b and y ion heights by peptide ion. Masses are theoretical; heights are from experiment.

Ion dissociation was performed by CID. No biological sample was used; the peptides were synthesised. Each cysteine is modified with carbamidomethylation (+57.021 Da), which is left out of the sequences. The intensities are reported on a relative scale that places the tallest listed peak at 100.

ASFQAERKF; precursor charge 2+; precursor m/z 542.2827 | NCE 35
{166.086, 4} y1
{294.181, 8} y2
{306.145, 2} b3
{389.714, 12} y6++
{395.696, 2} b7++
{434.203, 11} b4
{450.282, 63} y3
{459.743, 24} b8++
{463.248, 100} y7++
{505.241, 7} b5
{506.764, 40} y8++
{579.325, 29} y4
{634.283, 11} b6
{650.362, 72} y5
{778.421, 30} y6
{790.384, 23} b7
{918.479, 8} b8
{925.489, 8} y7

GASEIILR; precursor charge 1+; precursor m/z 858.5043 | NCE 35
{288.203, 4} y2
{345.140, 5} b4
{401.287, 7} y3
{458.225, 26} b5
{514.371, 100} y4
{571.309, 25} b6
{643.414, 6} y5
{684.393, 7} b7
{730.446, 12} y6
{801.483, 3} y7

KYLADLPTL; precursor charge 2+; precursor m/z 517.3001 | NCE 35
{233.150, 7} y2
{292.166, 3} b2
{330.202, 86} y3
{401.229, 4} b7++
{405.250, 15} b3
{443.286, 51} y4
{451.753, 33} b8++
{476.287, 16} b4
{558.313, 8} y5
{591.314, 54} b5
{629.350, 13} y6
{704.398, 100} b6
{742.435, 5} y7
{801.451, 10} b7
{902.498, 46} b8

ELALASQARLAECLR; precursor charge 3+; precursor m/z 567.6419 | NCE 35
{243.134, 2} b2
{314.171, 2} b3
{381.202, 12} y6++
{427.255, 1} b4
{448.234, 4} y3
{459.253, 5} y7++
{470.764, 2} b9++
{494.771, 10} y8++
{498.292, 2} b5
{527.306, 2} b10++
{558.801, 14} y9++
{577.276, 14} y4
{602.317, 76} y10++
{627.346, 1} b12++
{637.835, 100} y11++
{648.313, 6} y5
{694.377, 9} y12++
{729.896, 22} y13++
{761.397, 4} y6
{784.420, 2} b8

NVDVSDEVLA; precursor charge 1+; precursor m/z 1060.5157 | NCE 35
{428.214, 2} b4
{630.273, 3} b6
{633.309, 2} y6
{732.377, 1} y7
{759.316, 14} b7
{847.404, 2} y8
{858.384, 84} b8
{971.468, 100} b9

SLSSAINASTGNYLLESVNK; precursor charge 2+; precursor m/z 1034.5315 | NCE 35
{360.224, 5} y3
{375.187, 1} b4
{446.225, 6} b5
{447.256, 42} y4
{559.309, 12} b6
{576.299, 29} y5
{673.352, 8} b7
{689.383, 39} y6
{744.389, 32} b8
{755.381, 6} y14++
{802.467, 27} y7
{811.923, 3} y15++
{831.421, 9} b9
{847.441, 3} y16++
{890.957, 4} y17++
{932.468, 7} b10
{934.473, 16} y18++
{965.530, 15} y8
{989.490, 9} b11
{991.015, 3} y19++
{1079.573, 15} y9
{1103.533, 5} b12
{1136.595, 54} y10
{1237.642, 45} y11
{1266.596, 12} b13
{1324.674, 100} y12
{1379.680, 12} b14
{1395.711, 31} y13
{1492.764, 18} b15
{1509.754, 71} y14
{1621.807, 19} b16
{1622.838, 28} y15
{1693.875, 3} y16
{1708.839, 2} b17
{1807.907, 3} b18
{1921.950, 2} b19

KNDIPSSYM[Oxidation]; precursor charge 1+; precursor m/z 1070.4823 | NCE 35
{329.117, 2} y2
{416.149, 2} y3
{471.256, 9} b4
{568.309, 1} b5
{600.233, 100} y5
{655.341, 3} b6
{713.317, 15} y6
{742.373, 9} b7
{828.344, 1} y7
{905.436, 34} b8
{942.387, 4} y8

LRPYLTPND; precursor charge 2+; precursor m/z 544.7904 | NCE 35
{248.088, 3} y2
{270.192, 15} b2
{345.140, 61} y3
{372.724, 2} b6++
{421.250, 3} b7++
{446.188, 38} y4
{478.272, 19} b8++
{530.309, 6} b4
{643.393, 42} b5
{744.440, 100} b6
{819.388, 33} y7
{955.536, 1} b8

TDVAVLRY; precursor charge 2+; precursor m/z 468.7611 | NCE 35
{338.182, 18} y2
{387.187, 28} b4
{451.266, 71} y3
{486.256, 34} b5
{550.335, 60} y4
{599.340, 10} b6
{621.372, 100} y5
{720.440, 57} y6
{755.441, 42} b7
{835.467, 2} y7

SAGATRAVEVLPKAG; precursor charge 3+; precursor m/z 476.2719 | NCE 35
{159.076, 8} b2
{216.098, 3} b3
{243.158, 2} y5++
{275.171, 2} y3
{287.135, 5} b4
{292.692, 2} y6++
{308.164, 2} b7++
{357.698, 15} b8++
{372.224, 45} y4
{406.747, 2} y8++
{422.220, 15} b9++
{442.266, 4} y9++
{485.308, 11} y5
{520.317, 5} y10++
{528.296, 18} b11++
{544.284, 3} b6
{570.840, 32} y11++
{576.822, 7} b12++
{584.377, 16} y6
{606.359, 7} y12++
{615.321, 4} b7
{634.870, 100} y13++
{640.870, 2} b13++
{670.388, 5} y14++
{676.388, 2} b14++
{713.419, 12} y7
{714.389, 11} b8
{843.432, 5} b9
{942.500, 5} b10

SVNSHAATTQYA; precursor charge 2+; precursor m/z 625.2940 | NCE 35
{253.118, 19} y2
{381.177, 7} y3
{384.685, 1} b8++
{482.225, 17} y4
{499.239, 15} b10++
{525.242, 5} b5
{532.244, 6} y10++
{580.770, 100} b11++
{581.778, 7} y11++
{583.272, 15} y5
{596.279, 4} b6
{654.309, 2} y6
{667.316, 23} b7
{725.346, 2} y7
{768.363, 22} b8
{869.411, 15} b9
{949.437, 1} y9
{997.470, 55} b10
{1063.480, 4} y10

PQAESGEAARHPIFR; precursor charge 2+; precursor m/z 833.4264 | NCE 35
{297.156, 7} b3
{322.187, 5} y2
{426.198, 11} b4
{435.271, 4} y3
{484.283, 14} y8++
{499.239, 18} b10++
{513.230, 4} b5
{532.324, 55} y4
{548.804, 5} y9++
{567.768, 7} b11++
{570.252, 4} b6
{577.315, 12} y10++
{616.294, 12} b12++
{620.831, 100} y11++
{669.383, 91} y5
{672.836, 20} b13++
{685.352, 5} y12++
{699.294, 11} b7
{720.871, 20} y13++
{746.371, 23} b14++
{770.332, 21} b8
{784.900, 18} y14++
{825.484, 86} y6
{841.369, 5} b9
{896.521, 5} y7
{967.558, 36} y8
{997.470, 52} b10
{1096.601, 4} y9
{1134.529, 48} b11
{1153.623, 2} y10
{1231.581, 2} b12
{1240.655, 4} y11
{1344.666, 9} b13
{1491.734, 50} b14